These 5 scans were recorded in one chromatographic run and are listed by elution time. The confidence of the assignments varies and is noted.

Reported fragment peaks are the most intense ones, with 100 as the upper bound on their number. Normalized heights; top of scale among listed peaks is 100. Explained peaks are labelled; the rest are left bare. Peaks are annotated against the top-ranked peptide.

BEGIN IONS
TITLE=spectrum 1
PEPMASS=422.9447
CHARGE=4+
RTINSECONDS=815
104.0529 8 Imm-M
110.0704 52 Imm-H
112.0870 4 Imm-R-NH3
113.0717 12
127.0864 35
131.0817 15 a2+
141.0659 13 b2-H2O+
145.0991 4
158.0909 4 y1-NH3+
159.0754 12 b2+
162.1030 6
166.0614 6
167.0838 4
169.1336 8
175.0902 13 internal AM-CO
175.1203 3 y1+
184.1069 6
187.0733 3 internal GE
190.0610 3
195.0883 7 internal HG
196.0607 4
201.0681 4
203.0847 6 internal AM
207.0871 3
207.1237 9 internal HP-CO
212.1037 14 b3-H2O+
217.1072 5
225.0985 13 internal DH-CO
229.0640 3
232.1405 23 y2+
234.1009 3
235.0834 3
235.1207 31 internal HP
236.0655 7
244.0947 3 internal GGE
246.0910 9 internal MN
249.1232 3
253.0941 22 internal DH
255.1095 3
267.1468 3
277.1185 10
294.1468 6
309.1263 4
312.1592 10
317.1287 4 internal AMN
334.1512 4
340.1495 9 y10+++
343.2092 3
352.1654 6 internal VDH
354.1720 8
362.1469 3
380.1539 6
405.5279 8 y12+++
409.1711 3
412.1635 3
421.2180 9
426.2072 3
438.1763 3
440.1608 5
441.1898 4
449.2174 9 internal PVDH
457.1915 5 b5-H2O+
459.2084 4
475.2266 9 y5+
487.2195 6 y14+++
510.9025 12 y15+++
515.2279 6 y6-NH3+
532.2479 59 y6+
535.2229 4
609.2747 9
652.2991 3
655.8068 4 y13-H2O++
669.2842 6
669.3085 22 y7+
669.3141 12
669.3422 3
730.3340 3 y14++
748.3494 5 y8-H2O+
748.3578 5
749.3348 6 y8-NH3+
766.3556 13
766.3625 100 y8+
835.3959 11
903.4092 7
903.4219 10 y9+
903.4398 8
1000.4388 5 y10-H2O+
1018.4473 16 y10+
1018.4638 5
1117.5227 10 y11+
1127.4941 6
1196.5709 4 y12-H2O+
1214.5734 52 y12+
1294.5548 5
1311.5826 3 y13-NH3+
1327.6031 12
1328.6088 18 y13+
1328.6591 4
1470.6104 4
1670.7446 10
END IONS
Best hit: GTAMNPVDHPHGGGEGR
Certainty: confident
Alternative assignments: none
Observed mass: 1687.750 Da
Order not fixed by the main ion series: G1-T2, G13-E15

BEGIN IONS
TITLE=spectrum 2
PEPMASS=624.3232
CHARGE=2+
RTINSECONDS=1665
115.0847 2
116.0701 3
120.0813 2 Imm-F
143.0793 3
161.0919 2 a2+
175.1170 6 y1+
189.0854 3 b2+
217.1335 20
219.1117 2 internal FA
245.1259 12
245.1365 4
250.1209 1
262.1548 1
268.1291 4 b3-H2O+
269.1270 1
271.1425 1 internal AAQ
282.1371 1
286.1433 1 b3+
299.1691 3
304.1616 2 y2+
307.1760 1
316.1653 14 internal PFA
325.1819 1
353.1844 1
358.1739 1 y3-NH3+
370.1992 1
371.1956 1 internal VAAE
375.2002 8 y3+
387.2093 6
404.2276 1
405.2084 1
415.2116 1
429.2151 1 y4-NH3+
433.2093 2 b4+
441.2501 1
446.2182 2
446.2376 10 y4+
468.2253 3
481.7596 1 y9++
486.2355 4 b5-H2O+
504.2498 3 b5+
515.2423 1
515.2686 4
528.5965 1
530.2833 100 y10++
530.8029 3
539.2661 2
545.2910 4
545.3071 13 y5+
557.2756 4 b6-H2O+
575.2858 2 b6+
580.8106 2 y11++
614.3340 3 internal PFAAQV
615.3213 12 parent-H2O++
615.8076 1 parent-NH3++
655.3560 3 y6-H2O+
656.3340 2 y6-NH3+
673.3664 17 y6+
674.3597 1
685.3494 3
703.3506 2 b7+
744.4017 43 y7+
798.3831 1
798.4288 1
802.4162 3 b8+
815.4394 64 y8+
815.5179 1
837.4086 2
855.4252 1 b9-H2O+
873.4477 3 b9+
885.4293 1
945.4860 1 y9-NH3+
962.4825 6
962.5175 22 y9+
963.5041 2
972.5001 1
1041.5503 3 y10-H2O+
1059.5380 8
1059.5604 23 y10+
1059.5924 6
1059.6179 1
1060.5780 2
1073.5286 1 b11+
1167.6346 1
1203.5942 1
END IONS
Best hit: STPFAAQVAAER
Certainty: confident
Alternative assignments: none
Observed mass: 1246.632 Da
Order not fixed by the main ion series: none

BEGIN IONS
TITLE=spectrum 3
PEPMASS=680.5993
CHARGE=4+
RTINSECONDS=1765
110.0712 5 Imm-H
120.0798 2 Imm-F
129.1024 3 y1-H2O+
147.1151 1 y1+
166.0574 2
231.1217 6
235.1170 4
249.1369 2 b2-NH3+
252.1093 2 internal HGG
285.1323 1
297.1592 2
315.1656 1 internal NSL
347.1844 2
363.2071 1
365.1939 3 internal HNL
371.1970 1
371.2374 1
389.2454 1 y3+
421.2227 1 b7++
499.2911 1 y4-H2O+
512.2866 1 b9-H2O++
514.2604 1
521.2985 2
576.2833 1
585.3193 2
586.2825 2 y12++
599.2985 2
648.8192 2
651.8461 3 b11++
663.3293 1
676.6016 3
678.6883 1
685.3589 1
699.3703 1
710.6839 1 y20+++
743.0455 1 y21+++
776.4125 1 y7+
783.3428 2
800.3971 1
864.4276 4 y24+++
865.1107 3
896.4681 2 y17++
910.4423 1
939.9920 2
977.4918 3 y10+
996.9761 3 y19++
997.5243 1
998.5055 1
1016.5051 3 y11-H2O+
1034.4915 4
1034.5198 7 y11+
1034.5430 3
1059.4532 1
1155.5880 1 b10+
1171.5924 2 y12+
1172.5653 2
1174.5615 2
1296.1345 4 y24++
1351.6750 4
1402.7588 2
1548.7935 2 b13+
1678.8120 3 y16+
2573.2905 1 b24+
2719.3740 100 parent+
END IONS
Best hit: KHNLPHNSLNFVFHGGSGSTAQEIK
Certainty: confident
Alternative assignments: none
Observed mass: 2718.368 Da
Order not fixed by the main ion series: H2-L4, V12-F13, G16-G18, S19-Q22, E23-I24

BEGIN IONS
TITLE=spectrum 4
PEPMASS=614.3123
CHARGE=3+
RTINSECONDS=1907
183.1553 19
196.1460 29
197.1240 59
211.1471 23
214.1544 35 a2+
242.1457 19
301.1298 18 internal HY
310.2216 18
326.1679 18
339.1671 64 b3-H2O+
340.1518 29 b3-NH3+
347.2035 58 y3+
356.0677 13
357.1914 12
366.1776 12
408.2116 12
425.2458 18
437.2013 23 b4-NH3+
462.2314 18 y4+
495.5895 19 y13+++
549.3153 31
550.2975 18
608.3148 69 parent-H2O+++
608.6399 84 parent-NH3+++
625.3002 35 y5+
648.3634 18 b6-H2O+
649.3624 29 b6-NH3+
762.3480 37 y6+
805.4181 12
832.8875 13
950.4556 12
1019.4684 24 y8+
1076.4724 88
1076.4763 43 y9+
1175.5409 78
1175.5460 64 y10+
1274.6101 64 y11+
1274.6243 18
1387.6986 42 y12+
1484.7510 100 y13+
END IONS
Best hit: QLDPLVVGQEHYDTAR
Certainty: confident
Alternative assignments: none
Observed mass: 1839.915 Da
Order not fixed by the main ion series: Q1-D3, Q9-E10, T14-R16

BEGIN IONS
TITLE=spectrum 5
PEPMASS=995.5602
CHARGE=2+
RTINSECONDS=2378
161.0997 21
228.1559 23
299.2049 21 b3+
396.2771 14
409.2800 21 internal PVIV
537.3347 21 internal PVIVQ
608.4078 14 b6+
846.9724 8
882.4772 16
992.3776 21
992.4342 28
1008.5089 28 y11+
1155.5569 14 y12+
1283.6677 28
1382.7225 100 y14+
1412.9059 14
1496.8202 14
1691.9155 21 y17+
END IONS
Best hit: VKAPVIVQFSNGGASFIAGK
Certainty: possible
Alternative assignments: none
Observed mass: 1989.106 Da

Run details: A mycobacterial DNA-binding protein with a long lysine-rich intrinsically disordered region was analysed for post-translational modifications by limited trypsin proteolysis. The native mycobacterial protein was compared with a recombinant version expressed in E. coli, which lacked the lysine methylation. Purified protein subjected to limited proteolysis with trypsin; peptides analysed by LC-MS/MS on a TripleTOF 5600. The peptides result from digestion with trypsin. What were the spectra measured on? TripleTOF 5600.